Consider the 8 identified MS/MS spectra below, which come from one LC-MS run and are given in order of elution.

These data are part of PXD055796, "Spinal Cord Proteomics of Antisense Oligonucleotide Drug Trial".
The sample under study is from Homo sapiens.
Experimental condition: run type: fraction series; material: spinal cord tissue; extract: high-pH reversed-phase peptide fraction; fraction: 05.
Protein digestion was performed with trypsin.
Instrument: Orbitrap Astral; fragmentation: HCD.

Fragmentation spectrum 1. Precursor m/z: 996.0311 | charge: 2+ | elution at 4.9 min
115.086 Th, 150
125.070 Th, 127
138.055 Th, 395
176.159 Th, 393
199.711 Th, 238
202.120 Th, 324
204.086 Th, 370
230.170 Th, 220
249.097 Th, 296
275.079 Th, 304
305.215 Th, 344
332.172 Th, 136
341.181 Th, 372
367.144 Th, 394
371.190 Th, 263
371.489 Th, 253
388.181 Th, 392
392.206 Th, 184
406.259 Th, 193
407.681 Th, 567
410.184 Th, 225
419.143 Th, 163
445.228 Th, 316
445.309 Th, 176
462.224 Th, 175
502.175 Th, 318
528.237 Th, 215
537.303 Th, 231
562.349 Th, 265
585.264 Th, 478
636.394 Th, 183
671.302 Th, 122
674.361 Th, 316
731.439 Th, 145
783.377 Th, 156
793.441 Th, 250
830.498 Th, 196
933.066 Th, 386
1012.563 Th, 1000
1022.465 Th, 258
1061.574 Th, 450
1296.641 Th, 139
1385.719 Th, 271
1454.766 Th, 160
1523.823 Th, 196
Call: (+304.21)-TMHFGTPTAYEK(+304.21) [90%]
Formula: C78[13C]14H141N17[15N]4O25S; Mass error: -0.1 ppm; Share of listed intensity explained: 20%; Bonds covered: 4 of 11; Protein match: Xaa-Pro aminopeptidase 1 (XPNPEP1, Q9NQW7); Protein's organism: Homo sapiens
Fragment ions: 1012.56 [y6], 1454.77 [y10], 406.26 [b1], 537.30 [b2], 674.36 [b3], 562.35 [y2-H2O], 305.22 [tag ion]

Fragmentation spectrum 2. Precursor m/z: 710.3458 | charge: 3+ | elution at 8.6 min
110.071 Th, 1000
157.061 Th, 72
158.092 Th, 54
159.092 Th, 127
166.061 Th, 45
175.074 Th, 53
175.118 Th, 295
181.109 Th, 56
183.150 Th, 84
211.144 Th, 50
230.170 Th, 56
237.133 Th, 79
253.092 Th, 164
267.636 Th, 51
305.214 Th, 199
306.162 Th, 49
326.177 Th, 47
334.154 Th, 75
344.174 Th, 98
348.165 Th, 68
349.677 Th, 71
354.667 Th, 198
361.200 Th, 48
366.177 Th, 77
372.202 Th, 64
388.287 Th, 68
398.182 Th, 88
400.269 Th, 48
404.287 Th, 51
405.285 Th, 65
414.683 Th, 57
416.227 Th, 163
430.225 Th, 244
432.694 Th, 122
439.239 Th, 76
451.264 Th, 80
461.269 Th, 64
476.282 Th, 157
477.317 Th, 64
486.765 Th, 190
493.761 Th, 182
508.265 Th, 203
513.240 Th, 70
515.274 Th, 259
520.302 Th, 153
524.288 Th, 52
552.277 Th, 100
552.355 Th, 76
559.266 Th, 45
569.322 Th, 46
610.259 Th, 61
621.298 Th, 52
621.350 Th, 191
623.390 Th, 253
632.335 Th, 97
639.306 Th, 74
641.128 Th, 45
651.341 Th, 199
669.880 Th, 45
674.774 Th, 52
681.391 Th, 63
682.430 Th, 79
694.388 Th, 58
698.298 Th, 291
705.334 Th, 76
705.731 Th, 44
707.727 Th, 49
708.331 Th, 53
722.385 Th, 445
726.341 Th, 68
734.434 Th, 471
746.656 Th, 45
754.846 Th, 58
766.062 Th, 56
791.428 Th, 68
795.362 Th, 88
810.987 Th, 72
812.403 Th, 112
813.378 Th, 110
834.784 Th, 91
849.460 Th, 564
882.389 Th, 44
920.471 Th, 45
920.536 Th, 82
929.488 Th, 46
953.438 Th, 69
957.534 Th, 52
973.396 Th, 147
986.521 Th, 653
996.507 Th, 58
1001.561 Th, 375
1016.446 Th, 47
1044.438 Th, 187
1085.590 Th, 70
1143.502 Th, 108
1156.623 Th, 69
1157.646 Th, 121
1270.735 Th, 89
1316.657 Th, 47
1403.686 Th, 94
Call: (+304.21)-SC(+57.02)SSSC(+57.02)AVHDLIFWR [99%]
Formula: C86[13C]7H142N24[15N]2O27S2; Mass error: +0.0 ppm; Share of listed intensity explained: 52%; Bonds covered: 13 of 14
Fragment ions: 175.12 [y1], 361.20 [y2], 508.27 [y3], 621.35 [y4], 734.43 [y5], 849.46 [y6], 986.52 [y7], 493.76 [y7^2], 1085.59 [y8], 1156.62 [y9], 1316.66 [y10], 1403.69 [y11], 552.28 [b2], 639.31 [b3], 726.34 [b4], 813.38 [b5], 973.40 [b6], 1044.44 [b7], 1143.50 [b8], 698.30 [b10^2], 754.85 [b11^2], 158.09 [y1-NH3], 344.17 [y2-NH3], 416.23 [y6-H2O^2], 621.30 [b3-H2O], 708.33 [b4-H2O], 795.36 [b5-H2O], 524.29 [a2], 1016.45 [a7], 237.13 [int VH], 253.09 [int HD], 306.16 [int FW-CO], 334.15 [int FW], 366.18 [int HDL], 110.07 [immonium H], 159.09 [immonium W], 305.21 [tag ion]

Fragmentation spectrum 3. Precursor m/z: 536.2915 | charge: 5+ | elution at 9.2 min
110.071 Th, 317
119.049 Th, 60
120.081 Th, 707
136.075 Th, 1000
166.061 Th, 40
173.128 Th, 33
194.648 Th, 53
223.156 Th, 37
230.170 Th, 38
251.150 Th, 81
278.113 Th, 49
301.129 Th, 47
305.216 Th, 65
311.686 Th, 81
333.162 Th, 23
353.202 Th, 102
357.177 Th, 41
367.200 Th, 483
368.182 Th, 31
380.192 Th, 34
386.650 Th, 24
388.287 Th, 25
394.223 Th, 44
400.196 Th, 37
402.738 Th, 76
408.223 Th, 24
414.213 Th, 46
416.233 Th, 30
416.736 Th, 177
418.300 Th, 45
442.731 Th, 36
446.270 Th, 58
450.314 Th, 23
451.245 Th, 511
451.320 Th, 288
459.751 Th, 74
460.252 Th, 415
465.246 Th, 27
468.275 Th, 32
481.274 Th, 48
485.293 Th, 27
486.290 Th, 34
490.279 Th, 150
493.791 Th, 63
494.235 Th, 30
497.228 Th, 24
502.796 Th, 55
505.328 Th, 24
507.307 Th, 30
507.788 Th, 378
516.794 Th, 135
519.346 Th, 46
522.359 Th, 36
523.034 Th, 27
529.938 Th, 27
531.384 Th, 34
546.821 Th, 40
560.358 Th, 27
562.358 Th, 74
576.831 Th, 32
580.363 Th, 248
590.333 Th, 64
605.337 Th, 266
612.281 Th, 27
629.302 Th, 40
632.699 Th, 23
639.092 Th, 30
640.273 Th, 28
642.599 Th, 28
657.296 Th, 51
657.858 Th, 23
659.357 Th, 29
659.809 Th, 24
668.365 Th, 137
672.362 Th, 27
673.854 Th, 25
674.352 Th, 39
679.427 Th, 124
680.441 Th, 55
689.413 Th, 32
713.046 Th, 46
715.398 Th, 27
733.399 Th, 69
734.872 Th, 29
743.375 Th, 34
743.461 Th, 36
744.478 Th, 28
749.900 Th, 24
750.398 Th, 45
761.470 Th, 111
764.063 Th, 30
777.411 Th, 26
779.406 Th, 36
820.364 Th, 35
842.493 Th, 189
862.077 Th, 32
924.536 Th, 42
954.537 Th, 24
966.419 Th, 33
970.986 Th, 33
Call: (+304.21)-YHQVSLFYNELHYVEK(+304.21) [99%]
Formula: C114[13C]14H187N25[15N]4O33; Mass error: +0.5 ppm; Share of listed intensity explained: 72%; Bonds covered: 14 of 15; Protein match: Formin-like protein 2 (FMNL2, Q96PY5); Protein's organism: Homo sapiens
Fragment ions: 451.32 [y1], 580.36 [y2], 679.43 [y3], 842.49 [y4], 490.28 [y5^2], 546.82 [y6^2], 668.37 [y8^2], 749.90 [y9^2], 468.28 [b1], 605.34 [b2], 733.40 [b3], 367.20 [b3^2], 416.74 [b4^2], 460.25 [b5^2], 516.79 [b6^2], 590.33 [b7^2], 562.36 [y2-H2O], 481.27 [y5-H2O^2], 659.36 [y8-H2O^2], 408.22 [b4-NH3^2], 451.25 [b5-H2O^2], 507.79 [b6-H2O^2], 223.16 [int LH-CO], 251.15 [int LH], 278.11 [int YN], 301.13 [int HY], 357.18 [int NEL], 380.19 [int ELH], 400.20 [int HYV], 414.21 [int LHY], 494.24 [int NELH], 110.07 [immonium H], 120.08 [immonium F], 136.08 [immonium Y], 305.22 [tag ion]

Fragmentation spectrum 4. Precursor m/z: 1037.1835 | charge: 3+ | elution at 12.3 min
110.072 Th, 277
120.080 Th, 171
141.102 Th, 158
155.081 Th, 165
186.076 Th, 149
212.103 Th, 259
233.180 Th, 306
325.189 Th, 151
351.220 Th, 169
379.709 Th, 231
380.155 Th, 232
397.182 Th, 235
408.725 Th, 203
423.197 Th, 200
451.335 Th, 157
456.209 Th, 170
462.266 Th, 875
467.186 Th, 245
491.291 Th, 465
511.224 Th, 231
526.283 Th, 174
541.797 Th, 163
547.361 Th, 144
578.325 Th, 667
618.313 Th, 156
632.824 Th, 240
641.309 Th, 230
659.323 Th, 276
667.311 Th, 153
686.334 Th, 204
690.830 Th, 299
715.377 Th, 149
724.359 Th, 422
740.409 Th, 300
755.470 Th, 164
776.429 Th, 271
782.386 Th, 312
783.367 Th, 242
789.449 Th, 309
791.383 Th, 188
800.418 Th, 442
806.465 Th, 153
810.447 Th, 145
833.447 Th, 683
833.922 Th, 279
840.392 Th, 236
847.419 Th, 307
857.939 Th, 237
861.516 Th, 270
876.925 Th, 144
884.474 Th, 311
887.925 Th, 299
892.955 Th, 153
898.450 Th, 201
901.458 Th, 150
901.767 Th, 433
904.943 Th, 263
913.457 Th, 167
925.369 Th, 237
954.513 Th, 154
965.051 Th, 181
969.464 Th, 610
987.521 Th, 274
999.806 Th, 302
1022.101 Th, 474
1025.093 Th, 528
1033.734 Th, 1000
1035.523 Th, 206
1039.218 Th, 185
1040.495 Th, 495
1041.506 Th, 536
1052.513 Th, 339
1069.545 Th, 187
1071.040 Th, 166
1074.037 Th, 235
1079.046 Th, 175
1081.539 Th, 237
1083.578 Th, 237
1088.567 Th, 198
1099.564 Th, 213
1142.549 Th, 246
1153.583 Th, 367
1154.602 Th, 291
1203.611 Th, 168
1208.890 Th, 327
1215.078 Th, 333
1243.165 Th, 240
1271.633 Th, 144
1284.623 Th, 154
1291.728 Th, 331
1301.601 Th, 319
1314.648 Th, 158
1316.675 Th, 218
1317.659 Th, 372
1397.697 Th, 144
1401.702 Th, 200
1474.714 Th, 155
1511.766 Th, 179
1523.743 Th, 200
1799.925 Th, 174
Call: (+304.21)-WSPTGPGTNNPNANLMLASASFDSTVR [99%]
Formula: C128[13C]7H210N36[15N]2O44S; Mass error: +0.9 ppm; Share of listed intensity explained: 28%; Bonds covered: 14 of 26; Protein match: F-box-like/WD repeat-containing protein TBL1XR1 (TBL1XR1, Q9BZK7); Protein's organism: Homo sapiens
Fragment ions: 462.27 [y4], 724.36 [y6], 969.46 [y9], 1040.50 [y10], 1153.58 [y11], 1284.62 [y12], 1397.70 [y13], 1511.77 [y14], 491.29 [b1], 578.33 [b2], 776.43 [b4], 833.45 [b5], 987.52 [b7], 1088.57 [b8], 1301.60 [y26-NH3^2], 212.10 [int GPG], 397.18 [int NPNA], 641.31 [int PNANLM], 120.08 [immonium F], 1041.51 [y10 M+1]

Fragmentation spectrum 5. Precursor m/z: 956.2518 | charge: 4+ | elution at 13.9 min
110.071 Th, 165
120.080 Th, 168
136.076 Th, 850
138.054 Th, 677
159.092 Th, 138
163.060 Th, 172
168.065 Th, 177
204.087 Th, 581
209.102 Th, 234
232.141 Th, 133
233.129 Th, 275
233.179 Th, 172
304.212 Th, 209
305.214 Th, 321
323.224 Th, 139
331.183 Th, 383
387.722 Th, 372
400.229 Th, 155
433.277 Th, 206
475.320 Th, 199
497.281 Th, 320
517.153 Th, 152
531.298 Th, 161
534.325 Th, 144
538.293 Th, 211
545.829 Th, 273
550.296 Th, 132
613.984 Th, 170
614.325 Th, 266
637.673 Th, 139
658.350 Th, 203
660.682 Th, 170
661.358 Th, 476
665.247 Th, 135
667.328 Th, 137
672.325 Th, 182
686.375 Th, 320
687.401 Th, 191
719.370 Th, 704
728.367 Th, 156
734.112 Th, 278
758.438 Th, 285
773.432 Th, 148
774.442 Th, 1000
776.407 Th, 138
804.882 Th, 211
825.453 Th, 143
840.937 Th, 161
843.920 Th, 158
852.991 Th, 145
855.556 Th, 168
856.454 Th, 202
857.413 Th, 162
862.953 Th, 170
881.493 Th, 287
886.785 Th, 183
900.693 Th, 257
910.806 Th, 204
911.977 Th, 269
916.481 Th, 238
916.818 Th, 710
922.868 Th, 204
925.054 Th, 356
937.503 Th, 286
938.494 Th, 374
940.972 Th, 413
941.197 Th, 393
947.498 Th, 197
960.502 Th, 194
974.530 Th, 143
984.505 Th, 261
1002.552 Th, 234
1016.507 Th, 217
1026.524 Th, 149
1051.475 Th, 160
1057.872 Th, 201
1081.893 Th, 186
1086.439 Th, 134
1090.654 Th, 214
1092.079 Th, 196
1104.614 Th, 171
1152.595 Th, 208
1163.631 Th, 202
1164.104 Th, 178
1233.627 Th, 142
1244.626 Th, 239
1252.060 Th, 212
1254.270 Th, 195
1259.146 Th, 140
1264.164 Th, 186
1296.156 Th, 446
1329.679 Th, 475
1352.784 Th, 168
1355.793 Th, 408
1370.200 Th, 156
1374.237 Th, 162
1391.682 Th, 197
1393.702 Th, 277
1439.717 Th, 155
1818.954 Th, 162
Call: (+304.21)-QNNLYVQPYAC(+57.02)YELGC(+57.02)LLLDK(+304.21)PETVGR [99%]
Formula: C158[13C]14H271N39[15N]4O50S2; Mass error: +0.1 ppm; Share of listed intensity explained: 24%; Bonds covered: 13 of 26; Protein match: Tetratricopeptide repeat protein 39C (TTC39C, Q8N584); Protein's organism: Homo sapiens
Fragment ions: 232.14 [y2], 658.35 [y6], 1090.65 [y7], 545.83 [y7^2], 852.99 [y12^2], 881.49 [y13^2], 1002.55 [y15^2], 1164.10 [y17^2], 776.41 [y17^3], 1329.68 [y20^2], 886.79 [y20^3], 1393.70 [y21^2], 433.28 [b1], 661.36 [b3], 774.44 [b4], 937.50 [b5], 136.08 [immonium Y], 305.21 [tag ion]

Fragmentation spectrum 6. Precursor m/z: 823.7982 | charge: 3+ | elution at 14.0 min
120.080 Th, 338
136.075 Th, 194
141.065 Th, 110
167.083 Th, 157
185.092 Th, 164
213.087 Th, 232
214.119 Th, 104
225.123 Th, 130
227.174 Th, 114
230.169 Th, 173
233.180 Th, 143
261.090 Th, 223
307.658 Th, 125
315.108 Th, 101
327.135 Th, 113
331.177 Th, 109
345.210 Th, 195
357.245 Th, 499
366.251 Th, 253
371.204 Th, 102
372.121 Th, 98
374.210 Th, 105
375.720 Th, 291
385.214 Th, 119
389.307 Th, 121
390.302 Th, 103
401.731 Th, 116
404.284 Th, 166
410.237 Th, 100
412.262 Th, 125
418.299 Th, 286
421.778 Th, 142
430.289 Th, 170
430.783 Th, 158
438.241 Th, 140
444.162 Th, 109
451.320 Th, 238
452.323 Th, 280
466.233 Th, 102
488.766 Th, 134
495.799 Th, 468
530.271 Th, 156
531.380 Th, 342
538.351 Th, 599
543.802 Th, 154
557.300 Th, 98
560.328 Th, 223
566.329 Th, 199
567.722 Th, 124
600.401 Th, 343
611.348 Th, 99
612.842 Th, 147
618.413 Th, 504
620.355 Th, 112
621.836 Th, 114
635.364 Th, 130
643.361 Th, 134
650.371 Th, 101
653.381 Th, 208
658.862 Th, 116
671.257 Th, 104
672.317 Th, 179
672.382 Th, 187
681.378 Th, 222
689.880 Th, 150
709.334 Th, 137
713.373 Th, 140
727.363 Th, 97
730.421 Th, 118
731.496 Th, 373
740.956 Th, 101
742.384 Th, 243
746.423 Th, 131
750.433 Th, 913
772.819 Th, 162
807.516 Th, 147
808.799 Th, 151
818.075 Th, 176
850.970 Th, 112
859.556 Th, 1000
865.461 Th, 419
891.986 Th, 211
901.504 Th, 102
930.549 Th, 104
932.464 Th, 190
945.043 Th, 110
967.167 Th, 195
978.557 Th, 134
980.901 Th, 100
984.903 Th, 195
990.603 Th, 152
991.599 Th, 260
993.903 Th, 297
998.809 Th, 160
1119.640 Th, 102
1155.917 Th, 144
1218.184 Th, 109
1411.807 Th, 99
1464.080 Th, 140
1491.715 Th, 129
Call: (+304.21)-LISLQMETTGLIDPDSK(+304.21) [99%]
Formula: C96[13C]14H187N21[15N]4O35S; Mass error: +1.4 ppm; Share of listed intensity explained: 32%; Bonds covered: 13 of 16; Protein match: Microtubule-actin cross-linking factor 1, isoforms 1/2/3/4/5 (MACF1, Q9UPN3); Protein's organism: Homo sapiens
Fragment ions: 451.32 [y1], 538.35 [y2], 653.38 [y3], 750.43 [y4], 375.72 [y4^2], 865.46 [y5], 978.56 [y6], 418.30 [b1], 531.38 [b2], 618.41 [b3], 731.50 [b4], 859.56 [b5], 990.60 [b6], 1119.64 [b7], 635.36 [y3-H2O], 600.40 [b3-H2O], 390.30 [a1]

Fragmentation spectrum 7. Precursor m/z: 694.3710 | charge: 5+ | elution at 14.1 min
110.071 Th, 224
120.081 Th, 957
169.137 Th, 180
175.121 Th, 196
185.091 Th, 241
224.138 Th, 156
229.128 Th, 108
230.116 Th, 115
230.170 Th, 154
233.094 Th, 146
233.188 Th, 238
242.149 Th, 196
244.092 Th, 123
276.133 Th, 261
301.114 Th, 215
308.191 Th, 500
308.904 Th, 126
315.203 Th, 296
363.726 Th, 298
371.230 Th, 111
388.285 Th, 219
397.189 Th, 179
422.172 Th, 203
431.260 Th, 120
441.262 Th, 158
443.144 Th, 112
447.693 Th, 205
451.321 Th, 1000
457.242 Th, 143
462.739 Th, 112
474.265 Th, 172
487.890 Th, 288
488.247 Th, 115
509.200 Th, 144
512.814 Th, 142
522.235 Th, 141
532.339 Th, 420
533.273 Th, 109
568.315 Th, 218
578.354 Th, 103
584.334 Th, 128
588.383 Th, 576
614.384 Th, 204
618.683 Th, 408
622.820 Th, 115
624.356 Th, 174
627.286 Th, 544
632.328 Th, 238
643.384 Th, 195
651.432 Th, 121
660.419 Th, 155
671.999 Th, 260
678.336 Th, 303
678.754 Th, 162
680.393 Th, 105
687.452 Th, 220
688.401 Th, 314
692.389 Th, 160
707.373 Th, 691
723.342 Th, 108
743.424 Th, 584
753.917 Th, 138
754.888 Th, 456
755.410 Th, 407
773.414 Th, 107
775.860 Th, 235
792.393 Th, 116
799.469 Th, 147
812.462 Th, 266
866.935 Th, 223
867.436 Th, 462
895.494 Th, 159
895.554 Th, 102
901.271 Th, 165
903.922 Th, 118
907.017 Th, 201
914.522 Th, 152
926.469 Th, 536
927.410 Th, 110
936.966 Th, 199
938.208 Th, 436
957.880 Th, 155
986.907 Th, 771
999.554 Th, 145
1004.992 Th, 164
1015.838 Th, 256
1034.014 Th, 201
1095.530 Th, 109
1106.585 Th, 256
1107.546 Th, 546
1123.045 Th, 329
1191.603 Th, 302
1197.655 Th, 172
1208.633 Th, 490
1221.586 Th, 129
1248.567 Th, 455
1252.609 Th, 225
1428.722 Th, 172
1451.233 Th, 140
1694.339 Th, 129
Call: (+304.21)-ISQAC(+57.02)ELHVAGFDFEVLNEGFLVHK(+304.21) [90%]
Formula: C146[13C]14H245N35[15N]4O44S; Mass error: -0.5 ppm; Share of listed intensity explained: 21%; Bonds covered: 9 of 24; Protein match: Beta-1,4-glucuronyltransferase 1 (B4GAT1, O43505); Protein's organism: Homo sapiens
Fragment ions: 451.32 [y1], 588.38 [y2], 687.45 [y3], 624.36 [y8^2], 999.55 [y14^2], 1106.59 [b7], 707.37 [b10^2], 866.94 [b13^2], 1004.99 [b15^2], 1252.61 [b20-NH3^2], 110.07 [immonium H], 120.08 [immonium F], 867.44 [b13^2 M+1]

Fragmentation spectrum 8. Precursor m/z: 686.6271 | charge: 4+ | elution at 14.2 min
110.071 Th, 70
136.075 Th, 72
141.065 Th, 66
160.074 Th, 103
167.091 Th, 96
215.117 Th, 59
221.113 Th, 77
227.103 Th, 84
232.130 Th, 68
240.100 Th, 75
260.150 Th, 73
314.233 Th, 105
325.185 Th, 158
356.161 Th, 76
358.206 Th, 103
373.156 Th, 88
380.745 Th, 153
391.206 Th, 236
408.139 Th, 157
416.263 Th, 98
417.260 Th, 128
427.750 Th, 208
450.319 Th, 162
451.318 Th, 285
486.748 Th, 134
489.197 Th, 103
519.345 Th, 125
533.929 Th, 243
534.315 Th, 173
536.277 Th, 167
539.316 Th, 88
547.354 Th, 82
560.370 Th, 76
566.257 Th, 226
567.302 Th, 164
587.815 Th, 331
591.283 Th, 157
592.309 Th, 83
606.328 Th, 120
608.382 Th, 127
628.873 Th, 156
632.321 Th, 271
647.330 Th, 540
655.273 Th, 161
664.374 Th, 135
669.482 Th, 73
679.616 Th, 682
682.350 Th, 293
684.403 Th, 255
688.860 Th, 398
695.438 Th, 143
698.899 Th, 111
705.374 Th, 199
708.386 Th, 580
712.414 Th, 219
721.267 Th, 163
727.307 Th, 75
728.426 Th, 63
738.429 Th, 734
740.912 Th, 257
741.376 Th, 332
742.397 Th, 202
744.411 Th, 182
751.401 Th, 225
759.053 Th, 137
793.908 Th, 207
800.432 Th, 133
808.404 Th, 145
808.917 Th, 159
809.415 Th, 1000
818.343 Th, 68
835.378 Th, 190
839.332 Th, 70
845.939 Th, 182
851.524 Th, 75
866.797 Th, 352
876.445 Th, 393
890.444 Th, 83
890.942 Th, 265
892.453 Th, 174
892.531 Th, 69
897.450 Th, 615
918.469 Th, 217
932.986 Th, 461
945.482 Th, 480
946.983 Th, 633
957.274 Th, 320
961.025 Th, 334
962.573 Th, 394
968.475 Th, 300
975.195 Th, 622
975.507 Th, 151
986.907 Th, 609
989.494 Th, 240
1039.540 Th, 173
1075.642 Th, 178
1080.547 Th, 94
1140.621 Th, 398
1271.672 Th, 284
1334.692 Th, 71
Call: (+304.21)-AGTLIMALHDSSDYLLESAK(+304.21) [99%]
Formula: C109[13C]14H201N25[15N]4O38S; Mass error: +1.2 ppm; Share of listed intensity explained: 17%; Bonds covered: 10 of 19; Protein match: Ceramide synthase 2 (CERS2, Q96G23); Protein's organism: Homo sapiens
Fragment ions: 451.32 [y1], 738.43 [y4], 851.52 [y5], 534.32 [b3], 962.57 [b7], 1075.64 [b8], 664.37 [b10^2], 751.40 [b12^2], 808.92 [b13^2], 890.44 [b14^2], 946.98 [b15^2], 417.26 [y5-H2O^2], 918.47 [y14-NH3^2], 742.40 [b12-H2O^2], 110.07 [immonium H], 136.08 [immonium Y]